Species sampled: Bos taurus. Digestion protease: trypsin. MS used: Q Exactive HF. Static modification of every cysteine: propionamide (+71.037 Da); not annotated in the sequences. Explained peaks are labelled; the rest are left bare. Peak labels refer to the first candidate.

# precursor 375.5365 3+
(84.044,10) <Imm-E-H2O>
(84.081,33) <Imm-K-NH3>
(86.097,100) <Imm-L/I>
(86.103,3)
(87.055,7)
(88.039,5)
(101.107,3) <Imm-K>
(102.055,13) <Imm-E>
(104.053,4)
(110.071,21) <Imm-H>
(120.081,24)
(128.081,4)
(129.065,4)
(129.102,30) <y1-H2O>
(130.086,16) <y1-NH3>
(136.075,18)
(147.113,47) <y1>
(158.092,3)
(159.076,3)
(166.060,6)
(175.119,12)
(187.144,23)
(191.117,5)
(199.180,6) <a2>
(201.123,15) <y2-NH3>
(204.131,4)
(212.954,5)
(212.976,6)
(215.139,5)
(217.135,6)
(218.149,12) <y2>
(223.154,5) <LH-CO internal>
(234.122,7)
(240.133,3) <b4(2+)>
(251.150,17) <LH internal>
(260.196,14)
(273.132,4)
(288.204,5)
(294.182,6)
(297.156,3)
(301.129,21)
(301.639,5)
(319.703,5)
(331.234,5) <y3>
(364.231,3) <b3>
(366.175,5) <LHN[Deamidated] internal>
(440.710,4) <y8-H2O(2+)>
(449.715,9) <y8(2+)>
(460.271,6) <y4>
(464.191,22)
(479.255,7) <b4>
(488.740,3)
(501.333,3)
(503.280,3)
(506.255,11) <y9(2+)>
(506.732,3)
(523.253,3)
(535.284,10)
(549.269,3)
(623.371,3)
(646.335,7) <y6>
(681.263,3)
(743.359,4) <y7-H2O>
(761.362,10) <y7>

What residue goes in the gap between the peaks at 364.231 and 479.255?
The residue mass of asparagine (N) with deamidation is 115.027, which matches the gap of 115.024.

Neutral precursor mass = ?
1123.588 Da, which is the difference m/z − 1.00728 multiplied by 3.

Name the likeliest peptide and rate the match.
ILHN[Deamidated]GEELAK
Confidence: 99%

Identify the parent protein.
Actin filament-associated protein 1-like 2 (AFAP1L2, Q17R10), residues 417 to 426.

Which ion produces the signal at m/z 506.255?
The peak at m/z 506.255 is the ion y9(2+), which here means the last 9 residues (LHNGEELAK), charge 2+.

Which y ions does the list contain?
y1, y2, y3, y4, y6, y7, y8 and y9.